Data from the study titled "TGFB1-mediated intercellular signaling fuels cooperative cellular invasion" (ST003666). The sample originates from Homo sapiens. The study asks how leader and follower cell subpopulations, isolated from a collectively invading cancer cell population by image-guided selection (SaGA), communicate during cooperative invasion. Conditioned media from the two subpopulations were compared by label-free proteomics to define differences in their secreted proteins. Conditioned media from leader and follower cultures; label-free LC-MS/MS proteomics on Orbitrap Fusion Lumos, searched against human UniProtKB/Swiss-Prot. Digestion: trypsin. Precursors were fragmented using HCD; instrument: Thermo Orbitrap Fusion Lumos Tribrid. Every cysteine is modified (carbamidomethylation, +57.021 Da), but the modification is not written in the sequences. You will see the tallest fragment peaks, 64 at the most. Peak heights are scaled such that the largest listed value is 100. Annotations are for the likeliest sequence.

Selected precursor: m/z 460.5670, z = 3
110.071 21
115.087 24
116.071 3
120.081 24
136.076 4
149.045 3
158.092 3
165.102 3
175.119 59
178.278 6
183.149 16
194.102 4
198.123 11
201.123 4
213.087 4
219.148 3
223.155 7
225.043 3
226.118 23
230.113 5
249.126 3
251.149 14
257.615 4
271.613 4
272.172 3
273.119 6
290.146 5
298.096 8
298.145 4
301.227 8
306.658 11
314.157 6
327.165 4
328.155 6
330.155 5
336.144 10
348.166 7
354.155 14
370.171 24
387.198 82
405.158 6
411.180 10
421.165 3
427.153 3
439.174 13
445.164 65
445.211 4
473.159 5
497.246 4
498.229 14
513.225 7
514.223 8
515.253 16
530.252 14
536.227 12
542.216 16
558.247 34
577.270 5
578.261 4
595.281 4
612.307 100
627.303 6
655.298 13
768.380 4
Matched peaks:
175.119: y1
290.146: y2
387.198: y3
194.102: y3++
515.253: y4
612.307: y5
306.658: y5++
445.164: b3
558.247: b4
655.298: b5
328.155: b5++
768.380: b6
497.246: b8++
158.092: y1-NH3
273.119: y2-NH3
370.171: y3-NH3
498.229: y4-NH3
249.126: y4-H2O++
595.281: y5-NH3
298.145: y5-NH3++
427.153: b3-H2O
530.252: a4
627.303: a5
198.123: internal-PQ-CO
213.087: internal-PD
223.155: internal-HL-CO
226.118: internal-PQ
251.149: internal-HL
298.096: internal-CH
411.180: internal-CHL
110.071: H immonium
120.081: F immonium
Best hit: FCHLPIPQPDR, confident
Theoretical neutral mass: 1378.6816 Da | Mass error: -1.8 ppm | Intensity explained: 73% | Source protein: Latent-transforming growth factor beta-binding protein 2 (LTBP2, Q14767) | Protein positions: 426-436